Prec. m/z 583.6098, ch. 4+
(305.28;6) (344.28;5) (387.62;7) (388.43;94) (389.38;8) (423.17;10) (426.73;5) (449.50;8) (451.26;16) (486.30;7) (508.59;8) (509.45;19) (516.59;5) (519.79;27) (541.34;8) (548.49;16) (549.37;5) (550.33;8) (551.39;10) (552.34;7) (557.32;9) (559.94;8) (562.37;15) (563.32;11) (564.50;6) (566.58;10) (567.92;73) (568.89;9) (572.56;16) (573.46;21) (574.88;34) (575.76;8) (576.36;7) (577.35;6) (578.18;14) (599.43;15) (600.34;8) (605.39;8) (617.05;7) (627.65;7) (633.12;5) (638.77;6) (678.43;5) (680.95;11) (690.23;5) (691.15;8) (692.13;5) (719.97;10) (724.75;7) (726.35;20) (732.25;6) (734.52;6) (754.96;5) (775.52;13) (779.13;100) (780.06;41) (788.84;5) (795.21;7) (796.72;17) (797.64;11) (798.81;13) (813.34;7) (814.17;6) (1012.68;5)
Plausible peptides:
1. (tmtpro)-ASAAPK(tmtpro)PEPVPVQK(tmtpro) (confidence 99%)
Modifications: a TMTpro tag on the N-terminus, a TMTpro tag on K6 and a TMTpro tag on K14 | Formula: C88[13C]21H182N20[15N]6O28 | Calculated mass: 2330.4144 Da | Error: -1.8 ppm | Matched intensity: 39% | Cleavages seen: 6 of 13 | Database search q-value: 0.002 | Species: Homo sapiens | Neutral mass: 2330.410 Da | Residues whose order the peaks leave open: A1-A4, P5-K6, P7-E8, P9-V10, V12-Q13
Annotated peaks:
- 388.43: y4^2+
- 451.26: y1
- 562.37: y2-NH3
- 567.92: b6^2+
- 599.43: y8^2+
- 605.39: b4
- 678.43: y3
- 680.95: b8^2+
- 775.52: y4
- 779.13: b10^2+

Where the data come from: Origin (species): Homo sapiens. Experimental condition: strain: HEK293A; material: cells; extract: streptavidin pulldown of biotinylated proteins; multiplexed conditions: Galphaq(Q209L)-TurboID, Galphaq(wild type)-TurboID, TurboID-CaaX control. Enzymatic digestion was performed using trypsin. Acquisition: CID on Orbitrap Fusion. Expect fragment mass errors of up to 0.5 m/z.